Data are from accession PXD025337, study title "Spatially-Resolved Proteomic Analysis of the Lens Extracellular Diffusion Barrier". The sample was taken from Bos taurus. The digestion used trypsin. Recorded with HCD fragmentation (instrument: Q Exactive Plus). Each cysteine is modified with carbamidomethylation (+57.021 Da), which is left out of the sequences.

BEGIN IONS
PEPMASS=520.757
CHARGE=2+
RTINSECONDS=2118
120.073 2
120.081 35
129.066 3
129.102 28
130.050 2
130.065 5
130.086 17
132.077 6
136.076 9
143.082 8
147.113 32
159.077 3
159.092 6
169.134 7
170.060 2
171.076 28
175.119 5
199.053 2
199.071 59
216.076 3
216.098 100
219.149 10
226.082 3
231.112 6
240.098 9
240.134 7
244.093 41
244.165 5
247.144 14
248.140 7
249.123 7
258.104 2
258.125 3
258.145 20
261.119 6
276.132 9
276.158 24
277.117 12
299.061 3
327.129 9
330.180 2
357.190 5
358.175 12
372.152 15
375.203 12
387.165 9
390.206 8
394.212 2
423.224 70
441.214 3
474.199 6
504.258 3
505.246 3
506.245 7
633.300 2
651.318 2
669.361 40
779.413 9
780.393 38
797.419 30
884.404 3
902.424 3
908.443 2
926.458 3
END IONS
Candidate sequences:
1. ENQVFEFK - 0.45
2. ENQVFFEK - 0.45
The peaks leave doubt about the order of one residue pair.
Measured neutral mass: 1039.499 Da
Peak identities under the best match: 147.113: y(1); 423.224: y(3); 669.361: y(5); 797.419: y(6); 244.093: b(2); 372.152: b(3); 129.102: y(1)-18; 130.086: y(1)-17; 779.413: y(6)-18; 780.393: y(6)-17; 390.206: y(6)-18^2; 226.082: b(2)-18; 216.098: a(2); 219.149: int. VF-28; 247.144: int. VF; 249.123: int. FE-28; 277.117: int. FE; 375.203: int. QVF; 120.081: imm. F